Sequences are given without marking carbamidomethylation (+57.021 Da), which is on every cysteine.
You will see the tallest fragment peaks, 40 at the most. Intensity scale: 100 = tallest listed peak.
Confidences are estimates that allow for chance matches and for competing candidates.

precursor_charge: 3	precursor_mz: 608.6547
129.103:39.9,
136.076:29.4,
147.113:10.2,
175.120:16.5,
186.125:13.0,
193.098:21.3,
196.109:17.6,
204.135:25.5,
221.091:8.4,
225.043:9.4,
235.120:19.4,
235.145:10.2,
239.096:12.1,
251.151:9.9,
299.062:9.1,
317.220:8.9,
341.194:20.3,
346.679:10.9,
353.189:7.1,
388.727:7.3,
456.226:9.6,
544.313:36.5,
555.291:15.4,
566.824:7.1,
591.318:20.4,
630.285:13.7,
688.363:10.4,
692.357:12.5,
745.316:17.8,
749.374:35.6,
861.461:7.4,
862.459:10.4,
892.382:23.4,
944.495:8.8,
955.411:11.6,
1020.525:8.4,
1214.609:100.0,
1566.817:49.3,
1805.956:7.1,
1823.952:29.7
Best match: [+27.9949]-TKPHVNVGTIGHVDHGK [possible, 40%]; alternatively TK[+27.9949]PHVNVGTIGHVDHGK [unlikely, 25%]; alternatively T[+27.9949]KPHVNVGTIGHVDHGK [unlikely, 20%]
The peaks do not settle the modification site.
Precursor neutral mass: 1822.942 Da
Identified fragments, assuming the first: y15 1566.817, y1-H2O 129.103, y7 749.374, precursor 1823.952, y2 204.135, y3 341.194, y5 555.291, y2-H2O 186.125, y6 692.357, y6^2 346.679, y8 862.459, y1 147.113, y4 456.226, b9-H2O 944.495, y10 1020.525, b8 861.461, b6^2 353.189

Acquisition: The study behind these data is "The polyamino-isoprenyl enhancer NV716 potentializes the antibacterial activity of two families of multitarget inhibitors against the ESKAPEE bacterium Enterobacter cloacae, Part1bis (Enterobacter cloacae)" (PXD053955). Sampled organism(s): Enterobacter cloacae. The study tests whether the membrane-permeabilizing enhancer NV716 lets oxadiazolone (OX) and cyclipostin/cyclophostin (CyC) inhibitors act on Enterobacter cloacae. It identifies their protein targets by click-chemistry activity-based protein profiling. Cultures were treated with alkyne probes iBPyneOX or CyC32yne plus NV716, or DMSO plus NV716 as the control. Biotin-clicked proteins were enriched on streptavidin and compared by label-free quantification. The sample: strain: ATCC 23355; material: cell lysate; extract: streptavidin enrichment of click-labelled proteins. For digestion, trypsin was used. MS instrument: Q Exactive Plus. Where isotope peaks gave a fragment's charge, it was converted to its singly charged m/z.